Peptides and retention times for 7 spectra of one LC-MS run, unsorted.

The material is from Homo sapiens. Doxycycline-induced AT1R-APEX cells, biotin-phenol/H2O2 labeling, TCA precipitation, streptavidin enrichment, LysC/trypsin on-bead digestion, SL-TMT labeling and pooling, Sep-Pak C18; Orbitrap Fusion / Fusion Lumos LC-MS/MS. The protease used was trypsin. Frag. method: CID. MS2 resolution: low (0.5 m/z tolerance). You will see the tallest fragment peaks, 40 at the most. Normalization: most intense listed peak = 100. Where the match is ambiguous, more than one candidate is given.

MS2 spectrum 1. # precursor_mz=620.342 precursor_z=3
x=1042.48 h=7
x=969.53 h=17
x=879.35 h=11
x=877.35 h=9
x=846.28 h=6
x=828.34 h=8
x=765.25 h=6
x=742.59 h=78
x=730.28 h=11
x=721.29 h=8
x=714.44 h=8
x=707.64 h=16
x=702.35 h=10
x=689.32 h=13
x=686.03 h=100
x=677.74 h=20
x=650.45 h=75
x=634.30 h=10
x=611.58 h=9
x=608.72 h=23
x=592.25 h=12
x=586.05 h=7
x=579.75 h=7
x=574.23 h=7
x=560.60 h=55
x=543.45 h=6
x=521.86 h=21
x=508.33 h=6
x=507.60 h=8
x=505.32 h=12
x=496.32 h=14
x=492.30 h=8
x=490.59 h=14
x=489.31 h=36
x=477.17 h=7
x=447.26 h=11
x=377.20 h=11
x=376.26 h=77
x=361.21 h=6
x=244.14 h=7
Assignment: [TMT6plex]-QLYMNYQEALK[TMT6plex]
P(correct): 0.99
Runners-up: none close
Ion assignments:
b9^2	686.03
b10^2	742.59
y1	376.26
b8^2	650.45
y2	489.31
b6^2	521.86
y6^2	490.59
y4	689.32
y1 13C	377.20
b5	879.35
b3	634.30
b6	1042.48
b7^2	586.05
y3-17	543.45
b4	765.25
tR = 49.1 min

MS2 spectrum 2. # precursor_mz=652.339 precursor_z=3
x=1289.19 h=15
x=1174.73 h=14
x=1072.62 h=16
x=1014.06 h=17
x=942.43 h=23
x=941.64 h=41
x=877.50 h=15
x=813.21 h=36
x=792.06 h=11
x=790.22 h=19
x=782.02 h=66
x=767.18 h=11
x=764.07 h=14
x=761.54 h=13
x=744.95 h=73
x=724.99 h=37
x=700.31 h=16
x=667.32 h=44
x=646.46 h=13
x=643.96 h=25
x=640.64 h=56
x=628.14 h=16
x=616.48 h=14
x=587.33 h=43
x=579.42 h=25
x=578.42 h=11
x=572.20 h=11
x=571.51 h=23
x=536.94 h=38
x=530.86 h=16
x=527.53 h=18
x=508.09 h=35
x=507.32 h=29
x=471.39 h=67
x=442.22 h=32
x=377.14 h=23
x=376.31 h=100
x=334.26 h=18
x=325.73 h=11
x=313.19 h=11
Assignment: [TMT6plex]-LEDIIQMTDC[Carbamidomethyl]MK[TMT6plex]
P(correct): 0.99
Runners-up: none close
Ion assignments:
y1	376.31
b6^2	471.39
y3	667.32
b3 or b8^2	587.33
b6	941.64
b7^2	536.94
b10^2	724.99
y6^2	508.09
y5^2	442.22
y2	507.32
y1 13C	377.14
b11^2	790.22
y3^2	334.26
b7	1072.62
b4	700.31
y8^2	628.14
precursor-18^3	646.46
y7^2	572.20
b8-18^2	578.42
tR = 80.2 min

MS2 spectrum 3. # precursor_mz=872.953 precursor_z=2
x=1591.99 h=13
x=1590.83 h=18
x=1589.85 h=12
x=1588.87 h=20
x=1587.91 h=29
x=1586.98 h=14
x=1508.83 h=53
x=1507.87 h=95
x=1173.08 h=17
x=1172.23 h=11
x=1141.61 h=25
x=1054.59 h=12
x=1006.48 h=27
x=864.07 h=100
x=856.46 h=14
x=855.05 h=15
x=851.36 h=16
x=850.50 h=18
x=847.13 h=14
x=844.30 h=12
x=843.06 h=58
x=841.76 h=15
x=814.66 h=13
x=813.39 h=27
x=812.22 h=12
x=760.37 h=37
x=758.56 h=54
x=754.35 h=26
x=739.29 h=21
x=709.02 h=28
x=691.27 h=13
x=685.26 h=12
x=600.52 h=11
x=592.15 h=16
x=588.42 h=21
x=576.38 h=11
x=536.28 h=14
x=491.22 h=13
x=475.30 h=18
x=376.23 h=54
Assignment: [TMT6plex]-TC[Carbamidomethyl]LSWEFSEK[TMT6plex]
P(correct): 0.99
Runners-up: none close
Ion assignments:
precursor-18^2	864.07
y1	376.23
b6	1006.48
y7	1141.61
y4	739.29
y5-18	850.50
y3	592.15
b2	491.22
b4	691.27
y6	1054.59
a3	576.38
tR = 50.0 min

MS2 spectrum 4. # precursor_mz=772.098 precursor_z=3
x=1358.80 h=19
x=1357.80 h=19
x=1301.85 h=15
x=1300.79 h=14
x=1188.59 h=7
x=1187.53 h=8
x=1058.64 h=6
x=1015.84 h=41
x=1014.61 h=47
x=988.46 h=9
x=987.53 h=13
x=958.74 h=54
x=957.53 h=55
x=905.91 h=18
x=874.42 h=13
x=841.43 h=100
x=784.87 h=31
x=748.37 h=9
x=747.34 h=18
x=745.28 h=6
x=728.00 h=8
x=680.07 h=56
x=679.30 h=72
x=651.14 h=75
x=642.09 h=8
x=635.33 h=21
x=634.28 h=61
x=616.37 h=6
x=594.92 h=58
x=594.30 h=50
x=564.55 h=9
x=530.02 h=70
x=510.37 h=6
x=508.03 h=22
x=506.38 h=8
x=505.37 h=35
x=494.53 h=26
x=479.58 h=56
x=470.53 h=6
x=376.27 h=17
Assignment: [TMT6plex]-EADTVELAELGPLLEEK[TMT6plex]
P(correct): 0.99
Runners-up: none close
Ion assignments:
b14^2	841.43
b10^2	651.14
b11^2	679.30
b8^2	530.02
y3	634.28
y6^2	479.58
y6	957.53
b9^2	594.30
y7	1014.61
y2	505.37
b13^2	784.87
b7^2	494.53
y7^2	508.03
y3 13C	635.33
b11	1357.80
b11 13C	1358.80
y4	747.34
b15^2	905.91
y1	376.27
b10	1300.79
b7	987.53
b6	874.42
y8^2	564.55
b7 13C	988.46
y4 13C	748.37
b10-18^2	642.09
y2 13C	506.38
b9	1187.53
b12^2	728.00
b9 13C	1188.59
b5	745.28
b8	1058.64
y3-18	616.37
tR = 81.2 min

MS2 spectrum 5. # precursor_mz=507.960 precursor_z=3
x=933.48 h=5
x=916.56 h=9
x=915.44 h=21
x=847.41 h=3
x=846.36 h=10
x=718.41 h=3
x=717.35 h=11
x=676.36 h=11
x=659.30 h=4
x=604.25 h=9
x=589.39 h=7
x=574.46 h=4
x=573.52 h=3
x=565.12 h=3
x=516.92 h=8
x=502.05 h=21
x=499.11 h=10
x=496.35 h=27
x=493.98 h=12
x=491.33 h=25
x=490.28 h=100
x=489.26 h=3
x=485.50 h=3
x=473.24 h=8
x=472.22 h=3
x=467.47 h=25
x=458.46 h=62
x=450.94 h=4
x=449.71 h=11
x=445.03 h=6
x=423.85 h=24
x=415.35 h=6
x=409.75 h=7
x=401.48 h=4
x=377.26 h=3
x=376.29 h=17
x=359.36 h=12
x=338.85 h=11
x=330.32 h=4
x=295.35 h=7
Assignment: [TMT6plex]-YPNLESVNK[TMT6plex]
P(correct): 0.99
Runners-up: none close
Ion assignments:
y2 or b2	490.28
b6-18^2	458.46
b6^2	467.47
b5^2	423.85
precursor-18^3	502.05
b6-18	915.44
y1	376.29
b4^2	359.36
y4^2	338.85
b4	717.35
y4	676.36
b5	846.36
b6-18 13C	916.56
b3	604.25
y2-17 or b2-17	473.24
y7^2 or b7^2	516.92
y3	589.39
y3^2	295.35
b6	933.48
y4-17	659.30
b4 13C	718.41
b5 13C	847.41
y1 13C	377.26
tR = 26.6 min

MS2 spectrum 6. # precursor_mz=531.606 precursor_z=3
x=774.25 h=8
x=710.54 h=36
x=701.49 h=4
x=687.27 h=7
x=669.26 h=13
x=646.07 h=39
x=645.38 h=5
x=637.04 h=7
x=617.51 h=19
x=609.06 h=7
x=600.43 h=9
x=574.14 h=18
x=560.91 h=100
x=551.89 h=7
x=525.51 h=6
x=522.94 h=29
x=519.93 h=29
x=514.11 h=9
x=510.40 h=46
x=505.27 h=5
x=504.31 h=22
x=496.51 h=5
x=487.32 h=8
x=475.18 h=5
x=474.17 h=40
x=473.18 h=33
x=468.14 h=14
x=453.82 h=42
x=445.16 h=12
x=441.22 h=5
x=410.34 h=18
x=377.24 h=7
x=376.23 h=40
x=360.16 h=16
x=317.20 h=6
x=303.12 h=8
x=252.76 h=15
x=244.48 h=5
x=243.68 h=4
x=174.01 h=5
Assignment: [Acetyl]-MEGLTLSDAEQK[TMT6plex]
P(correct): 0.99
Runners-up: none close
Ion assignments:
y8^2	560.91
y7^2	510.40
y6^2	453.82
y1	376.23
y10^2	646.07
y11^2	710.54
b4	473.18
y2	504.31
y9^2	617.51
y5^2	410.34
b5	574.14
b3	360.16
y2^2	252.76
b6-18	669.26
b11-18^2	600.43
y2-17	487.32
b7	774.25
b2	303.12
b6	687.27
y1 13C	377.24
y8-18^2	551.89
y3^2	317.20
b1	174.01
y2 13C	505.27
y11-18^2	701.49
tR = 47.2 min

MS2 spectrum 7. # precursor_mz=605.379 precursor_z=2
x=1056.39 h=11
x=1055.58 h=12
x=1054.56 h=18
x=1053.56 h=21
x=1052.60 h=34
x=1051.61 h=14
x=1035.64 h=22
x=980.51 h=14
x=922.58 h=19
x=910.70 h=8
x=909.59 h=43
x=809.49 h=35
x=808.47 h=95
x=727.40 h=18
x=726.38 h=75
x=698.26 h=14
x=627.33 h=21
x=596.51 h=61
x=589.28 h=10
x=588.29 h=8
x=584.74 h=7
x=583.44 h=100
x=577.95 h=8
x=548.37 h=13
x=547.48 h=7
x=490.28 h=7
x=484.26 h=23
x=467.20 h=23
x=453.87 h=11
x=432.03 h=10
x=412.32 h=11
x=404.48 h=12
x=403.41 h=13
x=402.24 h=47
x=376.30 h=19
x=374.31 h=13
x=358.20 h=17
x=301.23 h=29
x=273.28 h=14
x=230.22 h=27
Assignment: [TMT6plex]-ATPQVPVLR
P(correct): 0.99
Runners-up: none close
Ion assignments:
y5	583.44
y7	808.47
b5	726.38
precursor-18^2	596.51
b2	402.24
y8	909.59
y7 13C	809.49
b1	301.23
y4	484.26
b8	1035.64
b4	627.33
b7	922.58
b5 13C	727.40
a1	273.28
b2 13C	403.41
a2	374.31
y8 13C	910.70
tR = 24.8 min